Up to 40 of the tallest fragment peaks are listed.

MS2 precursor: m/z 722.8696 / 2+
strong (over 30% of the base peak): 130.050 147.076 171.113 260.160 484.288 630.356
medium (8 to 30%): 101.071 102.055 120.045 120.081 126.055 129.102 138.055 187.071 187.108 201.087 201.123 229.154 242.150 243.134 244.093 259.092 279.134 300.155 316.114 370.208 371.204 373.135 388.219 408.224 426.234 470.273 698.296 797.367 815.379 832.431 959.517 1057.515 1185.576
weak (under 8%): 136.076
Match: IGEGEETVK[+114.0429]QLQ
Conf.: 0.99
Mods: a diglycine remnant of ubiquitin on K9
Molecular formula: C60H101N17O24
Precursor mass error: +2.8 ppm
Explained intensity: 78%
Backbone bonds with an ion: 7 of 11
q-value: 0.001
Protein's organism: Caenorhabditis elegans
Neutral mass: 1443.725 Da
Termini: one end was not made by the enzyme
Peak labels: 147.076 y1 +Q; 260.160 y2 +L; 388.219 y3 +Q; 630.356 y4 +K[+114.0429]; 959.517 y7 +ETV; 171.113 b2 +IG; 300.155 b3 +E; 815.379 b8; 1057.515 b9 +K[+114.0429]; 1185.576 b10 +Q; 130.050 y1-NH3; 242.150 y2-H2O; 243.134 y2-NH3; 370.208 y3-H2O; 698.296 b7-H2O; 797.367 b8-H2O; 187.071 int(GE); 201.123 int(TV); 244.093 int(GEG); 259.092 int(EE); 316.114 int(EGE); 371.204 int(K[+114.0429]Q); 373.135 int(GEGE); 470.273 int(VK[+114.0429]Q); 484.288 int(K[+114.0429]QL); 101.071 Imm-Q; 102.055 Imm-E

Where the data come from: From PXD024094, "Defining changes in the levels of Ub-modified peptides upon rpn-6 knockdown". Sample origin: Caenorhabditis elegans. Enzyme used for proteolysis: trypsin. Instrument: Q Exactive HF, HCD.